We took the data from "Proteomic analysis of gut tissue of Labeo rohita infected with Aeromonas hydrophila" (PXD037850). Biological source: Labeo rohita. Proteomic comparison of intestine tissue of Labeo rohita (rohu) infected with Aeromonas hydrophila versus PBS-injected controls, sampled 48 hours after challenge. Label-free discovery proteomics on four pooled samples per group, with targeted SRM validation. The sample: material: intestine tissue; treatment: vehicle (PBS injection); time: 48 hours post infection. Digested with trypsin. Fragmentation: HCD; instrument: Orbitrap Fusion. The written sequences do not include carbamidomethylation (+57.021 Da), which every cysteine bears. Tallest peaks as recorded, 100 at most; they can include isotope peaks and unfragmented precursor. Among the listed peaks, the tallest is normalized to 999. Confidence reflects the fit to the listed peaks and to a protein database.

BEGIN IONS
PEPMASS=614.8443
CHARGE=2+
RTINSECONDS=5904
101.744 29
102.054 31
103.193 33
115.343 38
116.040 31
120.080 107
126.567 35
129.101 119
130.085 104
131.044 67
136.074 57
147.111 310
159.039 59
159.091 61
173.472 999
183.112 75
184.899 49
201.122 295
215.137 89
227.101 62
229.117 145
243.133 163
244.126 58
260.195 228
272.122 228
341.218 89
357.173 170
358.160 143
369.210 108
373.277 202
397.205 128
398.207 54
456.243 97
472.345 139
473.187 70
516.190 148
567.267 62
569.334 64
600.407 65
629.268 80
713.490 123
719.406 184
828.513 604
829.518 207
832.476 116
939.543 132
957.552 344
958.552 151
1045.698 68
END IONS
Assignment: [Carbamyl]-DLEDLQVLIK, 0.90
Modified residues: carbamylation on the N-terminus | Calculated monoisotopic mass: 1227.6711 Da | Error: +2.4 ppm | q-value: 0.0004
Interpreted peaks: 147.111 y_1, 260.195 y_2, 373.277 y_3, 472.345 y_4, 600.407 y_5, 713.490 y_6, 828.513 y_7, 957.552 y_8, 159.039 b_1, 272.122 b_2, 516.190 b_4, 629.268 b_5, 129.101 y_1-H2O, 130.085 y_1-NH3, 939.543 y_8-H2O, 131.044 a_1, 244.126 a_2, 201.122 int(DL-CO), 215.137 int(LE-CO), 229.117 int(DL), 243.133 int(LE), 341.218 int(LQV), 357.173 int(DLQ), 358.160 int(LED), 456.243 int(DLQV), 102.054 imm(E), 829.518 y_7 13C, 958.552 y_8 13C